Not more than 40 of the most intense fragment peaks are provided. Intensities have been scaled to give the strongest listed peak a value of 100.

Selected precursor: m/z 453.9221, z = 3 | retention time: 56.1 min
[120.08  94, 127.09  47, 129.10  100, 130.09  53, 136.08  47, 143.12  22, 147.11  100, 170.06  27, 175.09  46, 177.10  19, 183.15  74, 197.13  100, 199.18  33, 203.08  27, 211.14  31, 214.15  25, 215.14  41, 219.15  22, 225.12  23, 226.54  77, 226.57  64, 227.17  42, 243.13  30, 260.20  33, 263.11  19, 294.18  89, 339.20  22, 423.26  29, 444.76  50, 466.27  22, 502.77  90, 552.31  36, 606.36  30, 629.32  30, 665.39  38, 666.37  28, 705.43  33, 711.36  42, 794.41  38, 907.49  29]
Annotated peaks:
m/z 147.11: y1+
m/z 294.18: y2+
m/z 794.41: y6+
m/z 907.49: y7+
m/z 502.77: y8++
m/z 243.13: b2+
m/z 129.10: y1-H2O+
m/z 130.09: y1-NH3+
m/z 225.12: b2-H2O+
m/z 215.14: a2+
m/z 339.20: internal-PLQ
m/z 711.36: internal-PLQKED
m/z 120.08: immonium F
Sequences that fit:
1. ELLPLQKEDFK: firm
Mods: none; Backbone bonds with an ion: 6 of 10; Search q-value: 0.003; Protein: Pyruvate, phosphate dikinase (Ferpe_0884, H9UBV4); Taxon: Fervidobacterium pennivorans; Stretches of unproven order: E1-L2, Q6-D9

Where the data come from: Organism of origin: Fervidobacterium pennivorans DSM 9078. The sample: strain: DSM 9078; genome: CP003260. Digestion enzyme: trypsin. MS used: Orbitrap Exploris 480.